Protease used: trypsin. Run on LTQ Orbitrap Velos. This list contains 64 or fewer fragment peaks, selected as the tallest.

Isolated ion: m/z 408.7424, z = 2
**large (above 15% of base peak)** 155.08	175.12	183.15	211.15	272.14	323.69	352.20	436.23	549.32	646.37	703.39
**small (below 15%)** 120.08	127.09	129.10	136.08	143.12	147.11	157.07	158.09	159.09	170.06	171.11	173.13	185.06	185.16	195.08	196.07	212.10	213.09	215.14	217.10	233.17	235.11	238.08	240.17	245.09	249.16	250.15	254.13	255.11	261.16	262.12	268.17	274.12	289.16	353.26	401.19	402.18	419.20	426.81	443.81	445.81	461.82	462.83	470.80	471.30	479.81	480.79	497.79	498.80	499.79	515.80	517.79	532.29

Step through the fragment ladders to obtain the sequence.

For the precursor at m/z 408.7424 in charge state 2+, the neutral mass is 815.470 Da.

y ladder, starting at 19.018 for water plus a proton, read from the C-terminus:
y1 175.12: +156.10 = R
y2 289.16: +114.04 = N
y3 436.23: +147.07 = F
y4 549.32: +113.09 = L/I
y5 646.37: +97.05 = P
y6 703.39: +57.02 = G
Step from the final y ion to the whole peptide (MH+): 113.09 = L/I

b series, N-terminal residue first, counted from a proton (1.007):
b2 171.11: +170.10 = a gap, perhaps A + V, or G + L/I
b3 268.17: +97.06 = P

The matched peptide is LGPLFNR, calculated mass 815.465 Da. Telling L from I takes more than these masses.

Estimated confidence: near certain, 99%
Assignments:
y5++: 323.69
y3: 436.23
y4: 549.32
y6: 703.39
internal PL-CO: 183.15
y1: 175.12
y5: 646.37
y2-NH3: 272.14
internal PL: 211.15
internal GP: 155.08
y6++: 352.20
y2: 289.16
internal LF-CO: 233.17
b3: 268.17
imm F: 120.08
y1-NH3: 158.09
y3-NH3: 419.20
b2: 171.11
internal FN: 262.12
internal GP-CO: 127.09
internal LF: 261.16
a3: 240.17
a2: 143.12
y4-NH3: 532.29
b3-H2O: 250.15